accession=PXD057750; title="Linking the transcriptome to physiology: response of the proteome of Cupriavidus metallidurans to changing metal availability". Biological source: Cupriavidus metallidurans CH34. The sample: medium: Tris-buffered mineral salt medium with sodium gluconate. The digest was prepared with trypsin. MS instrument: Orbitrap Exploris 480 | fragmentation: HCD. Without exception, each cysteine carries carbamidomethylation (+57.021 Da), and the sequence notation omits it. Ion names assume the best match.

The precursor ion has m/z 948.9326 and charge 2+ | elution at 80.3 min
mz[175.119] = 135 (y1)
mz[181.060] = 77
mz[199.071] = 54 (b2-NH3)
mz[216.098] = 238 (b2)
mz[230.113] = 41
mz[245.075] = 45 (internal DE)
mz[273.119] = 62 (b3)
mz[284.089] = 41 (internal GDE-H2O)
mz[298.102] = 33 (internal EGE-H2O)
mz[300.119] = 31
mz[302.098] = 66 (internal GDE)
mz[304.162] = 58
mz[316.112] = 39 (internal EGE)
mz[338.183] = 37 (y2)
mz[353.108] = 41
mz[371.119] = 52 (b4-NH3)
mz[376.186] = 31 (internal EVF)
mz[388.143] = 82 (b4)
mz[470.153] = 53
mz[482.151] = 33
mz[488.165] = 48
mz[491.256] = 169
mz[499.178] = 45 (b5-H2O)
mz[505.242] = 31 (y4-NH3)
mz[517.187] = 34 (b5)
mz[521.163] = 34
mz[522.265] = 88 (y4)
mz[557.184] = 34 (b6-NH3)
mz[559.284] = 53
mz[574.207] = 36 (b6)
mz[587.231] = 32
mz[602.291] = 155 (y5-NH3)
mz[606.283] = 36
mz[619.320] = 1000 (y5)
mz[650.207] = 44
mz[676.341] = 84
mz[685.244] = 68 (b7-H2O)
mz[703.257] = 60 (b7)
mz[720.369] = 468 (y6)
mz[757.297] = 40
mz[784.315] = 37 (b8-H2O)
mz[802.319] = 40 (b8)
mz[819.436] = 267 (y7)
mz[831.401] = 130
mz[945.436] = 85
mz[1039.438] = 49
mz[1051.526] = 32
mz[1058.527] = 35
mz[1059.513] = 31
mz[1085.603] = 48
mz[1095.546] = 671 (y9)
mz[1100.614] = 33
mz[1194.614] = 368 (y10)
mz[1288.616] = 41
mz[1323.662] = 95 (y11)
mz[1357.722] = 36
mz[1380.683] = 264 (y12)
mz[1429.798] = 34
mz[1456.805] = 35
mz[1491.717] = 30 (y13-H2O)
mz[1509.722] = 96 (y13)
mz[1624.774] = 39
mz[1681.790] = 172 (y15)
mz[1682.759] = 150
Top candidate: SQGDEGEVFEVTPPSYR
Certainty: 99%
Modifications: none; Chemical formula: C82H121N21O31; Precursor error: -1.6 ppm; Bond coverage: 13 of 16; Stretches of unproven order: S1-Q2, F9-E10, P14-S15